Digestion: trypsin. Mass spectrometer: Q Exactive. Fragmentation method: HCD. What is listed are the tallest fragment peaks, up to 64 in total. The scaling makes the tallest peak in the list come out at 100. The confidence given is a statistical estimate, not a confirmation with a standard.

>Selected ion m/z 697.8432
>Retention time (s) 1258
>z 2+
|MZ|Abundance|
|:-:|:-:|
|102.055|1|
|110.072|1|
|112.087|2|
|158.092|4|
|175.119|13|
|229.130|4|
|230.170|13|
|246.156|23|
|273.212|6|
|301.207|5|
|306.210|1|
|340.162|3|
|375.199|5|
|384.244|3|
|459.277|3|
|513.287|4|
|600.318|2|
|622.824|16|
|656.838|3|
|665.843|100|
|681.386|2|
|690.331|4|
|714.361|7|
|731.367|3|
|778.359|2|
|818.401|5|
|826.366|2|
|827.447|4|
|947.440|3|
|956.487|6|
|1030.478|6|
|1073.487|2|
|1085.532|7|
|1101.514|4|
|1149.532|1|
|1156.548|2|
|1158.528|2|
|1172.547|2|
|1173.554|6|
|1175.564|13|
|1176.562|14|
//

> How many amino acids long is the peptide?
Number of residues: 10.

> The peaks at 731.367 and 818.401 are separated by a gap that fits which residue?
Observed 87.034, residue mass 87.032, matched to serine (S).

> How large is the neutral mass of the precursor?
By the relation M = (m/z − 1.00728) × 2, M is 1393.672 Da.

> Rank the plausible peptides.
{"[TMT6plex]-AM[Oxidation]ESNLEEAR": "confident"}

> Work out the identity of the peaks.
p-CH4SO++ (665.843), y2+ (246.156), y1+ (175.119), cleaved tag (230.170), b5-CH4SO+ (714.361), b8-CH4SO+ (1085.532), b7-CH4SO+ (956.487), y9-CH4SO+ (1030.478), a1+ (273.212), y7+ (818.401), y3+ (375.199), b1+ (301.207), b3-CH4SO+ (513.287), b6-CH4SO+ (827.447), y2-NH3+ (229.130), y1-NH3+ (158.092), y8+ (947.440), y6+ (731.367), b2-CH4SO+ (384.244), b4-CH4SO+ (600.318), b5+ (778.359), R-NH3 immonium (112.087), E immonium (102.055), b8+ (1149.532)

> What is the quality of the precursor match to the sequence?
Theoretical m/z 697.8428; mass error +0.6 ppm.

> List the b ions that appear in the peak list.
b1, b5 and b8.

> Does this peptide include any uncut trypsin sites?
None present.